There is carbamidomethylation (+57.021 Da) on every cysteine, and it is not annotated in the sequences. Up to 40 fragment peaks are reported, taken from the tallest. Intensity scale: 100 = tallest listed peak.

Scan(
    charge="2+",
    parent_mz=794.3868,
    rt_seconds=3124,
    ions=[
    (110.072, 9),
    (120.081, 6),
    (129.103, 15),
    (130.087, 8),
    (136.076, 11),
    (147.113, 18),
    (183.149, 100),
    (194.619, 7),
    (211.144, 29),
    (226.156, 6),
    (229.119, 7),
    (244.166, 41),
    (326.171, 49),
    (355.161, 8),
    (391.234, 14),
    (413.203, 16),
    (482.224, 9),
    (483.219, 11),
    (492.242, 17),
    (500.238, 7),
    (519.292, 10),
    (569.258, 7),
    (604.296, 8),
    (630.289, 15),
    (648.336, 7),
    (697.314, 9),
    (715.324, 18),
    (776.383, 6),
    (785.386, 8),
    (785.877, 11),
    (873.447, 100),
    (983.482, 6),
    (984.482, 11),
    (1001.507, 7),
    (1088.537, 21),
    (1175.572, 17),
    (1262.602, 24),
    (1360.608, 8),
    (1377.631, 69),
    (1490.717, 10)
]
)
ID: PIDSSSQPQQ(+0.98)QFPK 0.90 / PIDSSSQPQQQ(+0.98)FPK 0.05
The site of the modification is ambiguous.
Molecular formula: C69H106N18O25
Monoisotopic mass: 1586.7577 Da
Share of listed intensity explained: 92%
Protein: Zinc finger protein 185 (ZNF185, O15231)
Position in protein: 94-107
Taxon: Homo sapiens
Measured neutral mass: 1586.759 Da
Residues the ladder does not order: P8-Q9
Explained peaks (best match): 120.081 -> imm(F), 129.103 -> y1-H2O, 130.087 -> y1-NH3, 147.113 -> y1, 183.149 -> a2, 211.144 -> b2, 226.156 -> y2-H2O, 229.119 -> internal ID, 244.166 -> y2, 326.171 -> b3, 355.161 -> internal PQQ(+0.98), 391.234 -> y3, 413.203 -> b4, 482.224 -> b5-H2O, 483.219 -> internal QPQQ(+0.98), 500.238 -> b5, 519.292 -> y4, 569.258 -> b6-H2O, 630.289 -> internal PQQ(+0.98)QF, 648.336 -> y5, 697.314 -> b7-H2O, 715.324 -> b7, 785.386 -> precursor-H2O²⁺, 785.877 -> precursor-NH3²⁺, 873.447 -> y7, 984.482 -> y8-NH3, 1001.507 -> y8, 1088.537 -> y9, 1175.572 -> y10, 1262.602 -> y11, 1360.608 -> y12-NH3, 1377.631 -> y12, 1490.717 -> y13

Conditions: The sample material stems from Homo sapiens. Experimental condition: material: saliva; clinical group: healthy; fraction: 5. For digestion, trypsin was used. Frag. method: HCD.